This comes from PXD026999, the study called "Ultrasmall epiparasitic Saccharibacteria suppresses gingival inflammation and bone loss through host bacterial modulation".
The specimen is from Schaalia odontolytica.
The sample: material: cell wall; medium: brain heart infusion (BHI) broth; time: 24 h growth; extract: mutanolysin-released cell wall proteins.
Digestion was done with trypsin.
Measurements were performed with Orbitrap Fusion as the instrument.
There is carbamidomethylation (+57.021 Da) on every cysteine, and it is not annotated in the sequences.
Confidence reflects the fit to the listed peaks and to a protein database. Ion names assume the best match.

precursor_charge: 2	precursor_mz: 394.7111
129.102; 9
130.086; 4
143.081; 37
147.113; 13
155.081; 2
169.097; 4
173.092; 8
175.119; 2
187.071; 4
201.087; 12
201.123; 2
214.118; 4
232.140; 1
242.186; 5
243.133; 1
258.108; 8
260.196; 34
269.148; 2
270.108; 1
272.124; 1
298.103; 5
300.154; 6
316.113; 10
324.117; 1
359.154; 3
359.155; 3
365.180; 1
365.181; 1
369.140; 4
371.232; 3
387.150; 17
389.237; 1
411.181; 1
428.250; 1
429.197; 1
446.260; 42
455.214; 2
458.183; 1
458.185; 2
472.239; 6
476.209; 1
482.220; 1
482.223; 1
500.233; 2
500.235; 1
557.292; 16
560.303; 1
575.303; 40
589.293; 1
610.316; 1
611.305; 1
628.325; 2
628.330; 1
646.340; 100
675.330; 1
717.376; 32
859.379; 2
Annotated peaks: 147.113 y1 +K | 260.196 y2 +L | 389.237 y3 +E | 446.260 y4 +G | 575.303 y5 +E | 646.340 y6 +A | 717.376 y7 +A | 143.081 b2 +AA | 214.118 b3 +A | 129.102 y1-H2O | 130.086 y1-NH3 | 242.186 y2-H2O | 371.232 y3-H2O | 428.250 y4-H2O | 557.292 y5-H2O | 628.330 y6-H2O | 173.092 int. AE-CO | 187.071 int. EG | 201.087 int. AE | 243.133 int. EL | 258.108 int. AEG | 272.124 int. AAE | 298.103 int. EGE-H2O | 300.154 int. GEL | 316.113 int. EGE | 387.150 int. AEGE | 429.197 int. EGEL
Suggested sequence: AAAEGELK (99%)
PTMs: none
Formula: C33H57N9O13
Theoretical neutral mass: 787.4076 Da
Precursor mass error: +0.1 ppm
Explained intensity: 88%
Cleavages seen: 7 of 7
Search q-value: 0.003
Order taken from the database: none